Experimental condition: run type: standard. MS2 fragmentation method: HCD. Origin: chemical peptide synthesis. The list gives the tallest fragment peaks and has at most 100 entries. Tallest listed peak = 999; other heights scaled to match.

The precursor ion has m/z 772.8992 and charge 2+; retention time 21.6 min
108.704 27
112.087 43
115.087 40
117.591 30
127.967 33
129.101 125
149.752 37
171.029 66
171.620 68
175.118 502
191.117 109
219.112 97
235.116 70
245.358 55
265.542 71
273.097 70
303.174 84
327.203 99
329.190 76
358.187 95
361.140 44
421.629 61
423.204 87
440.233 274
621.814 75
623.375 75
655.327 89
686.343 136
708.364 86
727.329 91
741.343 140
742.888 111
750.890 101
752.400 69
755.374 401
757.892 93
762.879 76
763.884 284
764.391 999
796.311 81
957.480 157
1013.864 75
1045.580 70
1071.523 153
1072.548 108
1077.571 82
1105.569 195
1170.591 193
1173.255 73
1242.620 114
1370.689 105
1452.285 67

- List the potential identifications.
  AFRVNSSLTEHQR
P(correct): 0.99

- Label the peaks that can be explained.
  112.09 imm(R-NH3), 175.12 y1, 191.12 a2, 219.11 b2, 303.17 y2, 358.19 b3-NH3, 423.20 y3-NH3, 440.23 y3, 621.81 b11²⁺, 655.33 y11-NH3²⁺, 763.88 p-H2O²⁺, 764.39 p-NH3²⁺, 957.48 y8, 1071.52 y9, 1077.57 a10, 1105.57 b10, 1170.59 y10, 1242.62 b11, 1370.69 b12

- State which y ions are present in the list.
  y1, y2, y3, y8, y9 and y10.

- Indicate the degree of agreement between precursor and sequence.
  By calculation the m/z is 772.9000, which means an error of -1.1 ppm.

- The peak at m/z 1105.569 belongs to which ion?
  m/z 1105.569 represents b10, namely the first 10 residues (AFRVNSSLTE), charge 1+.